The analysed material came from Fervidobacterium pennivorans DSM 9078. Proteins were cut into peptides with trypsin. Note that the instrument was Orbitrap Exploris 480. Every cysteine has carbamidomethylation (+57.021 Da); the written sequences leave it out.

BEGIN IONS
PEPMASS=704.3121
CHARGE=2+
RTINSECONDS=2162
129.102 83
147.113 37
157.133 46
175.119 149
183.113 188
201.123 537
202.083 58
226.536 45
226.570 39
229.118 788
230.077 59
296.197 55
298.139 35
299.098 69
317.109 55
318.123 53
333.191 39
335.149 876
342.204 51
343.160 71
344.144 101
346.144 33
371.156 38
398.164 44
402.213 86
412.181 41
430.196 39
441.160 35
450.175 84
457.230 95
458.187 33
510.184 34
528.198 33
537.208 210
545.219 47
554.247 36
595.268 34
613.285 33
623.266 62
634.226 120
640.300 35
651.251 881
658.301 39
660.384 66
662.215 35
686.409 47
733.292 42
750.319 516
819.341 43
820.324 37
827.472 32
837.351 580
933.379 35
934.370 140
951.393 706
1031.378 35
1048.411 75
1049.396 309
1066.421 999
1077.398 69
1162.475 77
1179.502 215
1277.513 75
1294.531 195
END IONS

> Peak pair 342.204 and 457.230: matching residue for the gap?
The gap amounts to 115.026; the matching residue is aspartate (D) at residue mass 115.027.

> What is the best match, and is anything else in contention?
1. LDIDNSVNSDCR, almost certain, 99%

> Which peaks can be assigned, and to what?
mz,ion
175.12,y1
335.15,y2
450.18,y3
537.21,y4
651.25,y5
750.32,y6
837.35,y7
951.39,y8
1066.42,y9
1179.50,y10
1294.53,y11
229.12,b2
342.20,b3
457.23,b4
658.30,b6
318.12,y2-NH3
634.23,y5-NH3
733.29,y6-NH3
819.34,y7-H2O
820.32,y7-NH3
933.38,y8-H2O
934.37,y8-NH3
1048.41,y9-H2O
1049.40,y9-NH3
1162.48,y10-NH3
1277.51,y11-NH3
554.25,b5-NH3
201.12,a2
202.08,NS internal
230.08,DN internal
299.10,DNS-H2O internal
317.11,DNS internal
343.16,IDN internal
344.14,DID internal
430.20,IDNS internal
458.19,DIDN internal

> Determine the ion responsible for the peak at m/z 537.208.
At m/z 537.208 the ion is y4, which denotes the last 4 residues (SDCR), charge 1+.

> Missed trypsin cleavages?
No.

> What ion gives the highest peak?
The signal at m/z 1066.421 corresponds to y9, namely the last 9 residues (DNSVNSDCR), charge 1+.